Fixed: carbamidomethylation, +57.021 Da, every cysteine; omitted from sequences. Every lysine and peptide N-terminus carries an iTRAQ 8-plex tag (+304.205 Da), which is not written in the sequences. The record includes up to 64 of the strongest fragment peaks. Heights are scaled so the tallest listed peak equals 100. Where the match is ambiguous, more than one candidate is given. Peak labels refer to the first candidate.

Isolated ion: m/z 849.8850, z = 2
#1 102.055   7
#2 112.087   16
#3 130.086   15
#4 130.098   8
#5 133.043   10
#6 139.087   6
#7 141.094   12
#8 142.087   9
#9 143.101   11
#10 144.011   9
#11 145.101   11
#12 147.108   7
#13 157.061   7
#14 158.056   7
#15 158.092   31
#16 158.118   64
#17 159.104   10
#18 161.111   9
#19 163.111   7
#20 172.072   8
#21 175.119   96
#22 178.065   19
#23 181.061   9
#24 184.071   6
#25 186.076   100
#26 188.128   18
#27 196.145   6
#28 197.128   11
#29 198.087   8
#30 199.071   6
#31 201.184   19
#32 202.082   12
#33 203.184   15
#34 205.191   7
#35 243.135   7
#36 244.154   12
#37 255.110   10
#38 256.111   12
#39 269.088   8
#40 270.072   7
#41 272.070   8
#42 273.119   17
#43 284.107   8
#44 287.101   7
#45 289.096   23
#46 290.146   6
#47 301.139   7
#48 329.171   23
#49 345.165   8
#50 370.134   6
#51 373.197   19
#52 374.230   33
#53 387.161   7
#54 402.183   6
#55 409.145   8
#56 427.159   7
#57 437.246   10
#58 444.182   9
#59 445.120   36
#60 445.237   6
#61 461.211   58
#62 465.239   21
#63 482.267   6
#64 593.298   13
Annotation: y1 +R at 175.119, y2 +D at 290.146, y4 +GN at 461.211, b1 +C at 465.239, b2 +Q at 593.298, y1-NH3 at 158.092, y2-NH3 at 273.119, y3-NH3 at 387.161, y4-NH3 at 444.182, a1 at 437.246, DGN internal at 287.101, Imm-E at 102.055, Imm-R-NH3 at 112.087, Imm-C(cam) at 133.043
Sequence: CQLESNSDGNDR
Assignment confidence: 90%
PTMs: only the fixed ones
Chemical formula: C58[13C]7H107N22[15N]O28S
Calculated mass: 1697.7582 Da
Precursor mass error: -1.6 ppm
Explained intensity: 31%

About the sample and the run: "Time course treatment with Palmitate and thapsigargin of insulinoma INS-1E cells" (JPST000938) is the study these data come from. The sample was taken from Rattus rattus. Digested with trypsin. Fragmentation by HCD; spectra measured on LTQ Orbitrap Velos.